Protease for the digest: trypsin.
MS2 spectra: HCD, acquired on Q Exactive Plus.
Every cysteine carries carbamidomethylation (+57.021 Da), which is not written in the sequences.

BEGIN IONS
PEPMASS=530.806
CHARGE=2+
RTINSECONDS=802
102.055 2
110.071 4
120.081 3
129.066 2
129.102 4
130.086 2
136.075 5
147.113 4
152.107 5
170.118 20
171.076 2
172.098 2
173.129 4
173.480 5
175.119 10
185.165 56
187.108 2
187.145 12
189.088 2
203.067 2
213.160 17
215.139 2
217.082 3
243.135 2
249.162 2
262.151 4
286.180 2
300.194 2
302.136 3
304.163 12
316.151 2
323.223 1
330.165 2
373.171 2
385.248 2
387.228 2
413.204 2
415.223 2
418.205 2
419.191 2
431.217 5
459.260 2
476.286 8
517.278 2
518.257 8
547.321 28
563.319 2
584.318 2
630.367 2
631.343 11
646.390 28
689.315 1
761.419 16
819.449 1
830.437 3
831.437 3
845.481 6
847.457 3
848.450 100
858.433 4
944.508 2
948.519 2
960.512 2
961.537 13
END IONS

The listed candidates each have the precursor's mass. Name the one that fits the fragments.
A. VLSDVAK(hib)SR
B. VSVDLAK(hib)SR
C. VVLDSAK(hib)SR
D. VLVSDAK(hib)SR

Option A, VLSDVAK(hib)SR. Matches (b and y ions) = 11 for A, 7 for B, 5 for C and 7 for D.

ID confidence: 90%
Annotated peaks:
175.119 → y1
262.151 → y2
476.286 → y3
547.321 → y4
646.390 → y5
761.419 → y6
848.450 → y7
961.537 → y8
213.160 → b2
300.194 → b3
415.223 → b4
459.260 → y3-17
830.437 → y7-18
944.508 → y8-17
185.165 → a2
387.228 → a4
203.067 → int(SD)
286.180 → int(AK(hib))
302.136 → int(SDV)
316.151 → int(LSD)
373.171 → int(SDVA)
385.248 → int(VAK(hib))
831.437 → y7-18+i